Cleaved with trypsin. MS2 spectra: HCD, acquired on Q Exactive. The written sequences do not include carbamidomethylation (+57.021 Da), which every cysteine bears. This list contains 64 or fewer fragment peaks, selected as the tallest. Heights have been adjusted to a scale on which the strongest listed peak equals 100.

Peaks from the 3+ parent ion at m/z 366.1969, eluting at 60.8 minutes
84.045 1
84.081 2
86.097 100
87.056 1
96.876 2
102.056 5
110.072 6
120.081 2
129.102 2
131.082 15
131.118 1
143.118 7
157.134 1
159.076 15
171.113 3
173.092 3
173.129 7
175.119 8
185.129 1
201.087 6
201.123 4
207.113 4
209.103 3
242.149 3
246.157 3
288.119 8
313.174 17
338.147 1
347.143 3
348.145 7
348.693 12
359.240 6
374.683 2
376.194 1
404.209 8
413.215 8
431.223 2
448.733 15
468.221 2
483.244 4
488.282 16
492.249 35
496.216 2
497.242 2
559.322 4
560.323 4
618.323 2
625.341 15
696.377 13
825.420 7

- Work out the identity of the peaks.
  175.119 = y1, 246.157 = y2, 359.240 = y3, 488.282 = y4, 625.341 = y5, 313.174 = y5++, 696.377 = y6, 348.693 = y6++, 825.420 = y7, 413.215 = y7++, 448.733 = y8++, 492.249 = y9++, 201.123 = b2, 404.209 = y7-H2O++, 483.244 = y9-H2O++, 173.129 = a2, 131.082 = int SA-CO, 157.134 = int LA-CO, 159.076 = int SA, 173.092 = int AE-CO, 185.129 = int LA, 201.087 = int AE, 209.103 = int AH, 288.119 = int SAE, 338.147 = int EAH, 84.045 = imm E-H2O, 86.097 = imm L/I, 102.056 = imm E, 110.072 = imm H

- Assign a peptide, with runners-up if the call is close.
  ISAEAHELAR
Certainty: very strong, 99%

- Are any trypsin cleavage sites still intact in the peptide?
  Zero missed sites.

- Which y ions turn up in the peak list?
  y1, y2, y3, y4, y5, y6, y7, y8 and y9.

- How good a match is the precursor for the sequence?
  The error is +1.5 ppm, given a calculated m/z of 366.1964.

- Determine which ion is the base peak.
  The identity of the m/z 86.097 peak is imm L/I: the immonium ion of leucine or isoleucine.